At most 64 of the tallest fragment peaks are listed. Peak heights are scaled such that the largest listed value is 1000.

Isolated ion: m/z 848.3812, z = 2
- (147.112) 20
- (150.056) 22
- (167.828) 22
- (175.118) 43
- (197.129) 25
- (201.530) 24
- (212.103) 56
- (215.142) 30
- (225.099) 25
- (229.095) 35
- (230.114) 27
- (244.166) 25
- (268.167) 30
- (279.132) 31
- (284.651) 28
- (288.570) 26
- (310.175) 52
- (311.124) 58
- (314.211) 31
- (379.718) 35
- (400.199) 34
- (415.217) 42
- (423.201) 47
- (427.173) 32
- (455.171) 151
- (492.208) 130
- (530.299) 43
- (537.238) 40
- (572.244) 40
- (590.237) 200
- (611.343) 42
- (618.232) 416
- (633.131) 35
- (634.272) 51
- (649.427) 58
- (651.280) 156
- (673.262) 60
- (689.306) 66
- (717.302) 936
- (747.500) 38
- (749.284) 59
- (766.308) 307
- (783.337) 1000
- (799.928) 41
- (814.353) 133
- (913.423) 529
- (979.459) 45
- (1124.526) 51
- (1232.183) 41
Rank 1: MADHYVPVPGGPNNNN
ID confidence: 0.90
Could also be: none in contention
Chemical formula: C72H106N22O24S; Error: +0.4 ppm; Cleavages seen: 6 of 15; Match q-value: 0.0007; Cleavage: one end was not made by the enzyme
Fragment matches: 197.129 internal VP | 212.103 internal PN | 229.095 y2-H2O+ | 400.199 internal HYV | 423.201 internal PGGPN | 427.173 a4+ | 455.171 b4+ | 537.238 internal PGGPNN | 572.244 y5+ | 590.237 a5+ | 618.232 b5+ | 689.306 a6+ | 717.302 b6+ | 766.308 y8-NH3+ | 783.337 y8+ | 814.353 b7+ | 913.423 b8+ | 979.459 y10+ | 1124.526 b11+

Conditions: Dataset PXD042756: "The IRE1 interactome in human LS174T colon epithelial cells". Derived from Homo sapiens. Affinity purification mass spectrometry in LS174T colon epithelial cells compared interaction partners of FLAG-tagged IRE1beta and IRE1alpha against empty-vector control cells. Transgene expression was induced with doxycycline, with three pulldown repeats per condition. Digestion was done with trypsin. Mass spectrometer: Q Exactive. The peak lists were processed by MaxQuant, which moves fragments of known charge to their 1+ m/z.